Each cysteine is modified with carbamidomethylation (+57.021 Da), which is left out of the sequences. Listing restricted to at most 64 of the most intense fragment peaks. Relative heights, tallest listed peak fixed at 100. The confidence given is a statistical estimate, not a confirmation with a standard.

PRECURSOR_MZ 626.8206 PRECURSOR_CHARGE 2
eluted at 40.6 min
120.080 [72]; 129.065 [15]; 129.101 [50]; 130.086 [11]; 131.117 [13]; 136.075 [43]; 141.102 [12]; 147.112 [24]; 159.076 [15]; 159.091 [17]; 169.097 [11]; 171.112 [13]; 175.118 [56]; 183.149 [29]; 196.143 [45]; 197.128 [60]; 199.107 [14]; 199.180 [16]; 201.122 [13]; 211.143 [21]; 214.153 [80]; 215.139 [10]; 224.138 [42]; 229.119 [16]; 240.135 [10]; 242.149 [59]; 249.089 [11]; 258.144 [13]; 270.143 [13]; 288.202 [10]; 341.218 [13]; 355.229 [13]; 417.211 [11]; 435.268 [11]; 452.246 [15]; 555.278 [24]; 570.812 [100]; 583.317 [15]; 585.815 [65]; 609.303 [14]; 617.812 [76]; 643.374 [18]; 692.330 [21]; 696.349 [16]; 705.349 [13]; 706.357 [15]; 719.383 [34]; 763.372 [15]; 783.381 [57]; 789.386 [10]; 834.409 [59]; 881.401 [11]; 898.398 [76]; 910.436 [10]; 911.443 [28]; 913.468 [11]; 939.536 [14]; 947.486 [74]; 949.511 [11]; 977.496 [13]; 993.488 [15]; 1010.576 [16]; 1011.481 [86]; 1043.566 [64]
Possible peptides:
1. QLLDSNM[Oxidation]FIR (99%)
Mods: oxidation on M7; Mass error: -1.2 ppm; Bond coverage: 7 of 9; Protein match: Protein PAT1 homolog 1 (patr-1, Q20374); Location: 746-755; Protein's organism: Caenorhabditis elegans; Observed mass: 1251.627 Da; Order not fixed by the main ion series: Q1-L2, N6-M7
Fragment annotation:
1011.48 y8
214.15 a2
617.81 prec-18^2
898.40 y7
947.49 y8-64
120.08 F immonium
834.41 y7-64
242.15 b2
783.38 y6
175.12 y1
224.14 b2-18
719.38 y6-64
696.35 y5
993.49 y8-18
452.25 b4-18
355.23 b3
435.27 y3
288.20 y2

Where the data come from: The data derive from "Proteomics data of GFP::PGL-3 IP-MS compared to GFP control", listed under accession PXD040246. The sample analysed here came from Caenorhabditis elegans. Sample details: material: embryos; treatment: heat stress (26 °C); extract: GFP-Trap immunoprecipitation. Proteins were subjected to digestion with trypsin. The instrument in this experiment was Orbitrap Exploris 480; ions were fragmented by HCD.